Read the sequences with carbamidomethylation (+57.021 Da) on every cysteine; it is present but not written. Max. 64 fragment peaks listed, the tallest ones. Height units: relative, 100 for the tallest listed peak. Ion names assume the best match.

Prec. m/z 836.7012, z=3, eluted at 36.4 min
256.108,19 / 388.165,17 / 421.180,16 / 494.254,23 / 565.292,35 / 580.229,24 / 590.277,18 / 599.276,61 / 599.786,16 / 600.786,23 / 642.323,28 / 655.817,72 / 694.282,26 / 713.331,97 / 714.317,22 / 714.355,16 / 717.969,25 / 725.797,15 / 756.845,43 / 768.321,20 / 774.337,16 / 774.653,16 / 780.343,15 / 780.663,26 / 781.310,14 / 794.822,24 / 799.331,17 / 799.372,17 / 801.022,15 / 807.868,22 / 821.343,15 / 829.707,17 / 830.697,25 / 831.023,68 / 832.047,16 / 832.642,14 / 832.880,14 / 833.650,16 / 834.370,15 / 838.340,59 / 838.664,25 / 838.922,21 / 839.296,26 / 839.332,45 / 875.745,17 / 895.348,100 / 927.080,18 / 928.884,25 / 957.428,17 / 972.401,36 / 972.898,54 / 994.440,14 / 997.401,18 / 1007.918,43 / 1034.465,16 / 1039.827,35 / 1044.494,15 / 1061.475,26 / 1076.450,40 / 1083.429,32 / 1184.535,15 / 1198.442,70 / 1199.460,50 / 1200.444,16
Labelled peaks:
m/z 580.229: y5+
m/z 694.282: y6+ +N
m/z 781.310: y7+ +S
m/z 838.340: y8+ +G
m/z 895.348: y9+ +G
m/z 1083.429: y11+ +ST
m/z 1198.442: y12+ +D
m/z 768.321: y15++ +SHI
m/z 928.884: y18++ +GTY
m/z 972.401: y19++ +S
m/z 1007.918: y20++ +A
m/z 1076.450: y21++ +H
m/z 717.969: y21+++
m/z 494.254: b4+
m/z 565.292: b5+ +A
m/z 599.276: b11++
m/z 655.817: b12++ +I
m/z 713.331: b13++ +D
m/z 756.845: b14++ +S
m/z 590.277: b11-H2O++
m/z 830.697: p-H2O+++
m/z 831.023: p-NH3+++
m/z 972.898: y19++ M+1
Best match: LGWHASGTYSHIDSTGGSNGGCMR
Posterior probability: 50%
Close rivals: LGWHASGTYSHLDSTGGSNGGCMR - 50%

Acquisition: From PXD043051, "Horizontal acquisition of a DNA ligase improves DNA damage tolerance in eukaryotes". Organism of origin: Adineta vaga. Sample conditions: material: whole animal soluble protein extract. The protein sample was treated with trypsin for digestion. The instrument used was timsTOF Pro.